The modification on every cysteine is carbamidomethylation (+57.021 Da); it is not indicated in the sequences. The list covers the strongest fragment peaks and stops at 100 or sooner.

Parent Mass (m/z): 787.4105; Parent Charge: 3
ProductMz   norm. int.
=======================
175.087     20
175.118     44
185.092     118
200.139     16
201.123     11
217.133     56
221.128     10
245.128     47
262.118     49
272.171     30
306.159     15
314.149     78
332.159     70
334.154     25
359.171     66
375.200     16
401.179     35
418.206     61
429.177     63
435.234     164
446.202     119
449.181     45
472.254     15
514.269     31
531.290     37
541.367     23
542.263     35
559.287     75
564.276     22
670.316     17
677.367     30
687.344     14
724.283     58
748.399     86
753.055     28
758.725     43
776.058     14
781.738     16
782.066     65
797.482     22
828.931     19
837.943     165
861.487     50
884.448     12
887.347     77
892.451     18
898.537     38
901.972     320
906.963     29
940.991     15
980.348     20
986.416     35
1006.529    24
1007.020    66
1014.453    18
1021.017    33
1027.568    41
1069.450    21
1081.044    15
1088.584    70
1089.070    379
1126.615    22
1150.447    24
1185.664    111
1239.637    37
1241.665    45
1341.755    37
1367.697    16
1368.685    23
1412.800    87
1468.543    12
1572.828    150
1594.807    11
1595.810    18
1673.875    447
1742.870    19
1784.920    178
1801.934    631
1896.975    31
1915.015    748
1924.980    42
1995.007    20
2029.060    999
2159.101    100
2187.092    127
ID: SPFNLQTCARPNILALEPYR
How sure: very strong
Chemical formula: C105H166N30O30S
Theoretical neutral mass: 2359.2107 Da
Error: -0.4 ppm
Intensity explained: 68%
Protein match: histidinol-phosphate transaminase (SMACR_00990, A0A8S8ZLS9)
Protein's organism: Sordaria macrospora
Observed mass: 2359.210 Da
Residues the ladder does not order: S1-P2, P11-I13, A15-L16, P18-Y19
Fragment annotation: 175.118: y1; 435.234: y3; 564.276: y4; 748.399: y6; 861.487: y7; 1185.664: y10; 1341.755: y11; 1412.800: y12; 1572.828: y13; 1673.875: y14; 1801.934: y15; 1915.015: y16; 2029.060: y17; 185.092: b2; 332.159: b3; 446.202: b4; 559.287: b5; 687.344: b6; 418.206: y3-NH3; 828.931: y14-NH3 2+; 1784.920: y15-NH3; 1006.529: y17-NH3 2+; 2159.101: y18-NH3; 314.149: b3-H2O; 429.177: b4-NH3; 542.263: b5-NH3; 670.316: b6-NH3; 1594.807: b14-H2O; 1595.810: b14-NH3; 531.290: a5; 781.738: parent-NH3 3+; 217.133: int PF-CO; 245.128: int PF; 262.118: int FN; 359.171: int PFN; 375.200: int FNL; 472.254: int PFNL
Probably co-isolated: FWDVETGQAPIALK (2+, m/z 787.91): 334.154: b2; 449.181: b3; 541.367: y5; 797.482: y8; 898.537: y9; 1241.665: y12

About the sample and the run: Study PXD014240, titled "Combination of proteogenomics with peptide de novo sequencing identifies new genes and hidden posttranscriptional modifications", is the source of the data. The biological material was derived from Sordaria macrospora. The peptides come from proteins digested with trypsin.